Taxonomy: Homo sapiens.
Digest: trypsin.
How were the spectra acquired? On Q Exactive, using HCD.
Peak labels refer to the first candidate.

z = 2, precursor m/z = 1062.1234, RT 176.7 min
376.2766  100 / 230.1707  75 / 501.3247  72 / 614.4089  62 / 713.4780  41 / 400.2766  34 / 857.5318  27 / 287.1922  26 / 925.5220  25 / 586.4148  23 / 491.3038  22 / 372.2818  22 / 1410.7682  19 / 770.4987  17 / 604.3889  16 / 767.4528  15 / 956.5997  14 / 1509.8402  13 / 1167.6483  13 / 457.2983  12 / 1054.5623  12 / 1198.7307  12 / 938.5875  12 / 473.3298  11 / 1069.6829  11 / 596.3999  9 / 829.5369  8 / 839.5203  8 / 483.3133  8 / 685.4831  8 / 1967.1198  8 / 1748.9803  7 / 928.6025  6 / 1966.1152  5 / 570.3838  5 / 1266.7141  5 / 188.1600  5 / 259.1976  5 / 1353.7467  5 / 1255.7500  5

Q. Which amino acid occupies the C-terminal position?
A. K, that is, lysine.

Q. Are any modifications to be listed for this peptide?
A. Modified: yes (a TMT 6/10/11-plex tag on the N-terminus and a TMT 6/10/11-plex tag on K16).

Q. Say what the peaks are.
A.
* 376.2766 = y1
* 230.1707 = cleaved tag
* 501.3247 = b3
* 614.4089 = b4
* 713.4780 = b5
* 400.2766 = b2
* 857.5318 = b7
* 287.1922 = b1
* 925.5220 = y6
* 586.4148 = a4
* 491.3038 = y2
* 372.2818 = a2
* 1410.7682 = y11
* 770.4987 = b6
* 604.3889 = y3
* 767.4528 = y4
* 956.5997 = b8
* 1509.8402 = y12
* 1167.6483 = y8
* 1054.5623 = y7
* 1198.7307 = b10
* 938.5875 = b8-H2O
* 473.3298 = a3
* 1069.6829 = b9
* 596.3999 = b4-H2O
* 829.5369 = a7
* 839.5203 = b7-H2O
* 483.3133 = b3-H2O
* 685.4831 = a5
* 928.6025 = a8
* 1266.7141 = y9
* 259.1976 = a1
* 1353.7467 = y10
* 1255.7500 = b11

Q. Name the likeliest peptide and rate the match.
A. (tmt)-GLTIVGSVLEGTYLDK(tmt)
Reliability: 99%

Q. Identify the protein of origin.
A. Solute carrier family 12 member 7 (SLC12A7, Q9Y666), residues 723 to 738.

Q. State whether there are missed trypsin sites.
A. None.